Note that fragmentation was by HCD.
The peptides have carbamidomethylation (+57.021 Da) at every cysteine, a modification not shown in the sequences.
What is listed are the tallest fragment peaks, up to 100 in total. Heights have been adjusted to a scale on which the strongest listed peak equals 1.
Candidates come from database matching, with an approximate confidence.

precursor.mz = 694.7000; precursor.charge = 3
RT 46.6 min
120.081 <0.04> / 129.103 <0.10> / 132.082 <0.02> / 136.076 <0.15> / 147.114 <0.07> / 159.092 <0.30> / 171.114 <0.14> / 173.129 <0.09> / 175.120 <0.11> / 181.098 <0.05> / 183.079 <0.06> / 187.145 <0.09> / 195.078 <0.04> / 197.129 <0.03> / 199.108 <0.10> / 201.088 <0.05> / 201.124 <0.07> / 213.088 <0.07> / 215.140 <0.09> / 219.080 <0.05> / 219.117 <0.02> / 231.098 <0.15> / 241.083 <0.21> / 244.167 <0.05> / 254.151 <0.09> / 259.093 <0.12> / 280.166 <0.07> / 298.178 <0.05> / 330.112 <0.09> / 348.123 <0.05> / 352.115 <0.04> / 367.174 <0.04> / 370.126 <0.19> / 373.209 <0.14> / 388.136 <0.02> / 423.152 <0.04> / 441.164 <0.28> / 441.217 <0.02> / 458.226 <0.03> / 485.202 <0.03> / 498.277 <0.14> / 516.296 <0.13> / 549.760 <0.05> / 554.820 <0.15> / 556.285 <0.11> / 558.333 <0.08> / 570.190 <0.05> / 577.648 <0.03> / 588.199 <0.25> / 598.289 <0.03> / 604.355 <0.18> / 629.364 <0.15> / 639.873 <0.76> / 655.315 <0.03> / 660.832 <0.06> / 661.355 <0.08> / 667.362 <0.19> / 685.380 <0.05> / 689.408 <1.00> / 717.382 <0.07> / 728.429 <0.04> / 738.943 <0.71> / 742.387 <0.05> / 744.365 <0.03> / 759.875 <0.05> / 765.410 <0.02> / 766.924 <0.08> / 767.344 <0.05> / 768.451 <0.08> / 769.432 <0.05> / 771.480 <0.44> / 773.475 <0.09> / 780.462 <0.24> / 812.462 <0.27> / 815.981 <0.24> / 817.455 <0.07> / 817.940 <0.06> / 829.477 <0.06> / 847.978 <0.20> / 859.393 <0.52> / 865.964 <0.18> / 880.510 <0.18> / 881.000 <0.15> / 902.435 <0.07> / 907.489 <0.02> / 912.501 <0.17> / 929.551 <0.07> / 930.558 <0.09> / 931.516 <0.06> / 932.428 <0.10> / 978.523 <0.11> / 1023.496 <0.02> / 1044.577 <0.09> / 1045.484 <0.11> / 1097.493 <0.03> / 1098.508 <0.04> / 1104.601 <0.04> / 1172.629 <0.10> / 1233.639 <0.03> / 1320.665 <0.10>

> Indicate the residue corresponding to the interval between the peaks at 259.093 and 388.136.
The separation is 129.043, consistent with glutamate (E) at residue mass 129.043.

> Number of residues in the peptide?
A total of 18 residues.

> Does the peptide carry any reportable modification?
Yes. To be listed: oxidation on M5.

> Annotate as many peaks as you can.
175.120 is y1 +R, 516.296 is y4 +PML, 742.387 is y6 +PE, 498.277 is y8 2+ +PR, 554.820 is y9 2+ +I, 604.355 is y10 2+ +V, 639.873 is y11 2+ +A, 689.408 is y12 2+ +V, 738.943 is y13 2+ +V, 812.462 is y14 2+ +M(+15.99), 847.978 is y15 2+ +A, 912.501 is y16 2+ +E, 259.093 is b2 +EE, 388.136 is b3 +E, 978.523 is y8-NH3, 780.462 is y14-CH4SO 2+, 815.981 is y15-CH4SO 2+, 241.083 is b2-H2O, 370.126 is b3-H2O, 441.164 is b4-H2O, 588.199 is b5-H2O, 231.098 is a2, 171.114 is internal-VA, 183.079 is internal-EA-H2O, 201.088 is internal-EA, 219.080 is internal-AM(+15.99), 330.112 is internal-EAM(+15.99)-H2O, 348.123 is internal-EAM(+15.99)

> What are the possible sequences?
EEEAM(+15.99)VVAVIPRPEPMLR
ID confidence: very high, 99%
Other possibilities: -

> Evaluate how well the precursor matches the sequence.
Theoretical m/z = 694.6956, thus error = +6.4 ppm.